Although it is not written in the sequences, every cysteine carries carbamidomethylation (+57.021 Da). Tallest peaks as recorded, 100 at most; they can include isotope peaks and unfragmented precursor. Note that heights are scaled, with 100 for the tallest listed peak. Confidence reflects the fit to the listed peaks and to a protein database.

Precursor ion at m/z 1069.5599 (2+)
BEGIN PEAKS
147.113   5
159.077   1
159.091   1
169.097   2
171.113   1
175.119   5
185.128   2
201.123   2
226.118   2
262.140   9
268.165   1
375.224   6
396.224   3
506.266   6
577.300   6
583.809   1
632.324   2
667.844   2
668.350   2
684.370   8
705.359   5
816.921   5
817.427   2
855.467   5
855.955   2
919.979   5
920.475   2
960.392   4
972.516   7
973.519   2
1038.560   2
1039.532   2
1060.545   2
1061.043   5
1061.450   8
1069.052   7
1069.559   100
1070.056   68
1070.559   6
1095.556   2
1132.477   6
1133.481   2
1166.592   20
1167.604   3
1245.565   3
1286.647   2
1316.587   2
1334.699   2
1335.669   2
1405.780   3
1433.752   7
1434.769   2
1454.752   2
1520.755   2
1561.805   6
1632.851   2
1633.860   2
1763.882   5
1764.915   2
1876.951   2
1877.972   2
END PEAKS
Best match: AIDEVRPAWGAPAVQAMLDK, secure
Formula: C95H152N26O28S
Precursor error: +2.9 ppm
Bonds covered: 15 of 19
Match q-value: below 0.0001
Source protein: Long-chain-fatty-acid CoA ligase (MXAN_1528, Q1DC43)
Protein's organism: Myxococcus xanthus
Order taken from the database: A1-I2, V5-R6, P7-A8, W9-G10
Peak assignments:
mz,ion
147.113,y1
159.091,Imm-W
169.097,internal-PA
171.113,internal-AV
185.128,b2
226.118,internal-GAP
262.140,y2
268.165,internal-PAV
375.224,y3
396.224,internal-PAVQ
506.266,y4
577.300,y5
583.809,b11^2+
632.324,b12^2+
667.844,b13^2+
668.350,b13^2+ isotope
684.370,b6
705.359,y6
816.921,b16^2+
817.427,b16^2+ isotope
855.467,y16^2+
919.979,y17^2+
920.475,y17^2+ isotope
972.516,y9
973.519,y9 isotope
1060.545,p-18^2+
1061.043,p-17^2+
1069.559,p^2+
1070.056,p^2+ isotope
1070.559,p^2+ 2nd isotope
1095.556,b10
1166.592,b11
1167.604,b11 isotope
1286.647,y12
1334.699,b13
1433.752,b14
1454.752,y14
1561.805,b15
1632.851,b16
1633.860,b16 isotope
1763.882,b17
1876.951,b18

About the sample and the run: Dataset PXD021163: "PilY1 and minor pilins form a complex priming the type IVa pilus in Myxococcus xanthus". Sample organism: Myxococcus xanthus DK 1622. Sample conditions: strain: DK1622 derivative. The digesting enzyme was trypsin. Mass spectrometer used: Q Exactive.